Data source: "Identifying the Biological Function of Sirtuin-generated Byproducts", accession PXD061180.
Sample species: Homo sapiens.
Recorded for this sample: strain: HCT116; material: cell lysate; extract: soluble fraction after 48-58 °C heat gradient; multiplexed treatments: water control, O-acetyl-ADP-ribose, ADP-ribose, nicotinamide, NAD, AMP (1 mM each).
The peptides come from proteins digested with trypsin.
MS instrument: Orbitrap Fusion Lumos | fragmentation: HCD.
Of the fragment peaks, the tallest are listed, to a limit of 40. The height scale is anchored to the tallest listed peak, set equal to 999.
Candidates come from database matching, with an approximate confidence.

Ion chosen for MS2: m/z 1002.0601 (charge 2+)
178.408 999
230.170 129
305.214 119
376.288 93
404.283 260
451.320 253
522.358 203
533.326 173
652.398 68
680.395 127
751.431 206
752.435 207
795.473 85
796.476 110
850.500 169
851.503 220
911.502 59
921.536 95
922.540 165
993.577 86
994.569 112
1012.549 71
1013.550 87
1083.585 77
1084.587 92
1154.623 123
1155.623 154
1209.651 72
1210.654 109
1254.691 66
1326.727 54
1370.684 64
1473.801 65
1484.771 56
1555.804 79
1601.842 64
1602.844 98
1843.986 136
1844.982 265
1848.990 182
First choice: (tmtpro)-VEFAVAATDC(cam)IAK(tmtpro) (0.99)
Mods: a TMTpro tag on the N-terminus, carbamidomethylation on C10 and a TMTpro tag on K13; Molecular formula: C77[13C]14H149N17[15N]4O26S; Share of listed intensity explained: 32%; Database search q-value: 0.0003; Organism: Bos taurus; Termini: one end was not made by the enzyme; Order taken from the database: A7-D9, C10-I11
Assigned peaks:
* 305.21 = cleaved tag
* 376.29 = a1
* 404.28 = b1
* 451.32 = y1
* 522.36 = y2
* 533.33 = b2
* 652.40 = a3
* 680.40 = b3
* 751.43 = b4
* 795.47 = y4
* 850.50 = b5
* 921.54 = b6